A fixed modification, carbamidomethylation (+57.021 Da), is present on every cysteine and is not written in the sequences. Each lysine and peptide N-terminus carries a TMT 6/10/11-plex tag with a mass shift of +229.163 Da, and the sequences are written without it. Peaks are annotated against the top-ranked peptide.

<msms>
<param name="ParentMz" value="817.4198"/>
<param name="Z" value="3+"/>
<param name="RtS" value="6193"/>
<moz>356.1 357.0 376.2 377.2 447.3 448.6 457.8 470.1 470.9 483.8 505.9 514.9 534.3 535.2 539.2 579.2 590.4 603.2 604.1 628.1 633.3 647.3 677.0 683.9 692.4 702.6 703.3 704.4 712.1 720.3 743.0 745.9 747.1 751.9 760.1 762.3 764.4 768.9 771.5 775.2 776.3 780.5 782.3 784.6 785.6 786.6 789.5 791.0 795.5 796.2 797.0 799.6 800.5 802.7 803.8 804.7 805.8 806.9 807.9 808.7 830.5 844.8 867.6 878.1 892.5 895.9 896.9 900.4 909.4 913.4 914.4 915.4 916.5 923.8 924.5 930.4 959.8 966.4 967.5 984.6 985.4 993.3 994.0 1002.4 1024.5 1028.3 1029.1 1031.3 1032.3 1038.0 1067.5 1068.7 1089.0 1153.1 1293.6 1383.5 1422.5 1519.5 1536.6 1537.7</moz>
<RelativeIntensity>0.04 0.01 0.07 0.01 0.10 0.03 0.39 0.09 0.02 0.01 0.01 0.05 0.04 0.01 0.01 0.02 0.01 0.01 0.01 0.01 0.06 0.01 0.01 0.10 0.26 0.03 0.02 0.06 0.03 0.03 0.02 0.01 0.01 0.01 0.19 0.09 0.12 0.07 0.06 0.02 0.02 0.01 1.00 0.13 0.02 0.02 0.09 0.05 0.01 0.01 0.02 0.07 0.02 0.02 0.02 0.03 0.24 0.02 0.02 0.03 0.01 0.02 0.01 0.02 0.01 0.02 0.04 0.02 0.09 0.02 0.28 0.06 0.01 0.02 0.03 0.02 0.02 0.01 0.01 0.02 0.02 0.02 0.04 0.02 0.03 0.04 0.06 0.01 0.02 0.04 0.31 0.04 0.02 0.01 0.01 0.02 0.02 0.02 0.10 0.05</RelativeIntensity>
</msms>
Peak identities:
* 376.2 = y1 +K
* 447.3 = y2 +A
* 633.3 = y3 +W
* 720.3 = y4 +S
* 914.4 = y6 +PP
* 457.8 = y6 2+
* 514.9 = y7 2+ +N
* 1383.5 = y10 +PEE
* 692.4 = y10 2+
* 743.0 = y11 2+ +T
* 771.5 = y12 2+ +G
* 762.3 = b5
* 909.4 = b6 +F
* 1067.5 = b8 +GT
* 1293.6 = b10 +PE
* 1422.5 = b11 +E
* 1536.6 = b12 +N
* 768.9 = b12 2+
* 760.1 = b12-H2O 2+
* 915.4 = y6 isotope
* 1537.7 = b12 isotope
Candidate: M(+15.99)ASNIFGTPEENPPSWAK
P(correct): 0.99
Modifications: oxidation on M1 | Precursor error: +0.9 ppm | Bond coverage: 11 of 17 | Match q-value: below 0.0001 | Protein match: Jupiter microtubule associated homolog 1 (Jpt1, P97825) | Species: Mus musculus | Residues the ladder does not order: M1-I5, P9-E10

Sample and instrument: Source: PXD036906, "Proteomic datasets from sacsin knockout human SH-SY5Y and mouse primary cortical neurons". Origin (species): Mus musculus. Digestion of the proteins employed trypsin. Frag. method: CID. Expect fragment mass errors of up to 0.5 m/z.